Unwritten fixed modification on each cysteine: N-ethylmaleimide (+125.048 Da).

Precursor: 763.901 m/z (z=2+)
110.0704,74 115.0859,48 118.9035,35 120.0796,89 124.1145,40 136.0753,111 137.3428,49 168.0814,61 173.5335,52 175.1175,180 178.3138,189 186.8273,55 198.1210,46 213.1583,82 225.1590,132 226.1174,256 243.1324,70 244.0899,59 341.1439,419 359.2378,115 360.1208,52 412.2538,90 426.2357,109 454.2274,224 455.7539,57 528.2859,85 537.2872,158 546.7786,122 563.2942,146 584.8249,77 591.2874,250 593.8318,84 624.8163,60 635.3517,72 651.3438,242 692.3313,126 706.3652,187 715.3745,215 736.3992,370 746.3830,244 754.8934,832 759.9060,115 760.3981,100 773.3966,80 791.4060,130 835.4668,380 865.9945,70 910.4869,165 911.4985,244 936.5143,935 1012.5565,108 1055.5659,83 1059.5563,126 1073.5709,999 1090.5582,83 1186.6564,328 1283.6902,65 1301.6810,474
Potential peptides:
1) PQDLHTVTFEALR (prob. 99%)
Mods: none
Explained intensity: 75%
Backbone bonds with an ion: 10 of 12
Specificity: one end was not made by the enzyme
Labelled peaks: 110.0704: imm H | 120.0796: imm F | 175.1175: y1 | 198.1210: a2 | 226.1174: b2 | 244.0899: QD internal | 341.1439: b3 | 359.2378: y3 | 426.2357: a4 | 454.2274: b4 | 528.2859: y9-H2O++ | 537.2872: y9++ | 563.2942: a5 | 584.8249: y10-H2O++ | 591.2874: b5 | 593.8318: y10++ | 635.3517: y5 | 651.3438: y11++ | 692.3313: b6 | 706.3652: y12-H2O++ | 715.3745: y12++ | 736.3992: y6 | 754.8934: p-H2O++ | 773.3966: b7-H2O | 791.4060: b7 | 835.4668: y7 | 936.5143: y8 | 1055.5659: y9-H2O | 1073.5709: y9 | 1186.6564: y10 | 1301.6810: y11

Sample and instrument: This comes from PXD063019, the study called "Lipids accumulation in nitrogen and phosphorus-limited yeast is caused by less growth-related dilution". The study's record names Yarrowia lipolytica and Rhodotorula toruloides. Recorded for this sample: strain: IFO0880; material: cells; method: label-free data-dependent acquisition, Orbitrap Fusion Lumos. The enzyme used for digestion was trypsin. Fragmentation was carried out by HCD.